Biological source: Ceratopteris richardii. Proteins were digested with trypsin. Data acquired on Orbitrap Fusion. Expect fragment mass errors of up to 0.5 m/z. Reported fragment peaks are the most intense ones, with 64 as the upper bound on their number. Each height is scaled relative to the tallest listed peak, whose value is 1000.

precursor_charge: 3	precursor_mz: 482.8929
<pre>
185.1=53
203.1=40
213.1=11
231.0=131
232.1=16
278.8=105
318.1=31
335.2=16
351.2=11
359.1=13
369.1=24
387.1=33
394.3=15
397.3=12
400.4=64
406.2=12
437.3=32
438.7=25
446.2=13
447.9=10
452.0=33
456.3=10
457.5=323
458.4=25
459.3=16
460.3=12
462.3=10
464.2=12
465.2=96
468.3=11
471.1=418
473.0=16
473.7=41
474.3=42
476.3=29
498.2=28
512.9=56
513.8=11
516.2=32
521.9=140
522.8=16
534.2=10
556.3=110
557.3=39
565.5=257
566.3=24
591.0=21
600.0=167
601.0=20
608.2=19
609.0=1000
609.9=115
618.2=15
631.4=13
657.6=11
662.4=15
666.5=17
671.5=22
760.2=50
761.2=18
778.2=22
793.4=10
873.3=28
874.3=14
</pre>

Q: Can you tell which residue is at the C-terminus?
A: R = arginine.

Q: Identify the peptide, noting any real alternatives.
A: {"DDSSEPFLPFHR": 0.99}

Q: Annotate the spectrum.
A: [(609.0, "y10^2"), (457.5, "y7^2"), (565.5, "y9^2"), (600.0, "y10-H2O^2"), (521.9, "y8^2"), (231.0, "b2"), (556.3, "y4"), (278.8, "y4^2"), (760.2, "b7-H2O"), (557.3, "y4 iso1"), (387.1, "b4-H2O"), (516.2, "b5-H2O"), (437.3, "b8-H2O^2"), (318.1, "b3"), (873.3, "b8-H2O"), (778.2, "b7"), (761.2, "b7-H2O iso1"), (874.3, "b8-H2O iso1")]